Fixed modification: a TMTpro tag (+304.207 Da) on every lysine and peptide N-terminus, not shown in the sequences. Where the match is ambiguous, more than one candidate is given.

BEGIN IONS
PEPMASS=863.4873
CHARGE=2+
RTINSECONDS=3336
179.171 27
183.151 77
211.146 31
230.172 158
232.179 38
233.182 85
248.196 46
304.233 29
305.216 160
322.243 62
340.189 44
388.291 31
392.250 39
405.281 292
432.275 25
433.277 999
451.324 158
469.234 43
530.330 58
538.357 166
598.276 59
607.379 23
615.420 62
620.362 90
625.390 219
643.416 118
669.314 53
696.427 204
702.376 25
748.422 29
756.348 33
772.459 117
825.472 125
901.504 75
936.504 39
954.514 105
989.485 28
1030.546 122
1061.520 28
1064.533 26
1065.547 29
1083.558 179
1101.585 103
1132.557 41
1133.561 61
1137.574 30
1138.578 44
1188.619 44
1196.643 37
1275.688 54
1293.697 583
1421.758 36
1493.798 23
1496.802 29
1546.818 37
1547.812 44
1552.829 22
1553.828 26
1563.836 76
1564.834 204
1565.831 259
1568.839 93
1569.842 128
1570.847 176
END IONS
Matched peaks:
y_1: 451.324
y_2: 538.357
y_3: 625.390
y_4: 696.427
y_5: 825.472
y_6: 954.514
y_7: 1083.558
y_8: 1196.643
y_9: 1293.697
b_1: 433.277
b_2: 530.330
b_3: 643.416
b_4: 772.459
b_5: 901.504
b_6: 1030.546
b_7: 1101.585
b_8: 1188.619
y_3-H2O: 607.379
y_6-H2O: 936.504
y_7-H2O: 1065.547
y_9-H2O: 1275.688
a_1: 405.281
a_3: 615.420
int. PI-CO: 183.151
int. PI: 211.146
int. PIE: 340.189
int. PIEE: 469.234
int. PIEEE: 598.276
int. PIEEEA: 669.314
cleaved tag: 305.216
Plausible peptides:
1) QPIEEEASSK - 99%
Modified residues: only the fixed ones
Chemical formula: C62[13C]14H126N14[15N]4O26
Theoretical neutral mass: 1724.9442 Da
Precursor error: +9.2 ppm
Intensity explained: 67%
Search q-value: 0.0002
Measured neutral mass: 1724.960 Da
Order taken from the database: none

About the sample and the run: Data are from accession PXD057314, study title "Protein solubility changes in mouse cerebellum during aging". Taxon: Mus musculus. Recorded for this sample: run type: fraction series; material: cerebellum; fraction: 42. Protease used: trypsin. The spectra come from Orbitrap Exploris 480, and fragmentation was by HCD.